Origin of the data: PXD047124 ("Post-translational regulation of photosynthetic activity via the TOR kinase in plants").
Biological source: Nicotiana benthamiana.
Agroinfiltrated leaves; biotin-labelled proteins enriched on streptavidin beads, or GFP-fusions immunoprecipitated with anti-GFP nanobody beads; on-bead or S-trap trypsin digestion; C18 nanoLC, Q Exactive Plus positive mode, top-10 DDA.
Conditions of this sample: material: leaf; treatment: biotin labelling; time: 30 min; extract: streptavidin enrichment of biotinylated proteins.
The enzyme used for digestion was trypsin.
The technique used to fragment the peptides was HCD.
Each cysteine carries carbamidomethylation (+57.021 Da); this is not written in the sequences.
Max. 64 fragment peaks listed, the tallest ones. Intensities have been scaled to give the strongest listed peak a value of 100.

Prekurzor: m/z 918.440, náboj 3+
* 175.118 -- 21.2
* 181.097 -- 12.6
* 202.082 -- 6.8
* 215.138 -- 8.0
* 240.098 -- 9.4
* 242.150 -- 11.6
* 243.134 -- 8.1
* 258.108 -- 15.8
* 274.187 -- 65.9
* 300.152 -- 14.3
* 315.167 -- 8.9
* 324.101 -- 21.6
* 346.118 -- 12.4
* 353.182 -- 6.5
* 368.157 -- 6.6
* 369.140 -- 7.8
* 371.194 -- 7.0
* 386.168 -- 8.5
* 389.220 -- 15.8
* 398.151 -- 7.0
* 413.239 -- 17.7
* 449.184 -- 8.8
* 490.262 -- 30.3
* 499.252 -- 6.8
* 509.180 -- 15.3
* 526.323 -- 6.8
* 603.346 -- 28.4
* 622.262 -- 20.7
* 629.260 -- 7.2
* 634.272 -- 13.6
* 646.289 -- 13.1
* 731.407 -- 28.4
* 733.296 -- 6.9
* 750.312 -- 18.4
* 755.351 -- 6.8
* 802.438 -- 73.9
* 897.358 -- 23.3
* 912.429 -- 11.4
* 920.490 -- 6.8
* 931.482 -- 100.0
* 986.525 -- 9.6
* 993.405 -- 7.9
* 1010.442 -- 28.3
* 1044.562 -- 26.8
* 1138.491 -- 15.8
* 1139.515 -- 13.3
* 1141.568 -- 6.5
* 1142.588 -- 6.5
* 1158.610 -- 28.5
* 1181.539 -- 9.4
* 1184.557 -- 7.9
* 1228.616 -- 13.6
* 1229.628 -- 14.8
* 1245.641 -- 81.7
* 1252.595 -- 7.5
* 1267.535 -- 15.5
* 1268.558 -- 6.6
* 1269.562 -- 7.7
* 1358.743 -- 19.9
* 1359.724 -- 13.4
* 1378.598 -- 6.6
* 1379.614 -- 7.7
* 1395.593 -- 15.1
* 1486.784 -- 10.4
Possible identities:
* YCGQLQM(+15.99)IQEQISNLEAQITDVR: 0.90
PTMs: oxidation on M7
Bonds covered: 18 of 22
Fragment ions:
175.118	y1
202.082	internal-SN
215.138	internal-IT
240.098	internal-QE-H2O
242.150	internal-QL
243.134	internal-LE
258.108	internal-QE
274.187	y2
315.167	internal-ISN
324.101	b2
346.118	internal-CGQ
353.182	internal-IQE-H2O
368.157	internal-QEQ-H2O
371.194	internal-IQE
386.168	internal-QEQ
490.262	y4
499.252	internal-IQEQ
509.180	b4
603.346	y5
622.262	b5
731.407	y6
733.296	b6-NH3
802.438	y7
897.358	b7
931.482	y8
993.405	b8-NH3
1010.442	b8
1044.562	y9
1138.491	b9
1158.610	y10
1228.616	y11-NH3
1229.628	y11-NH3 isotope
1245.641	y11
1267.535	b10
1395.593	b11
1486.784	y13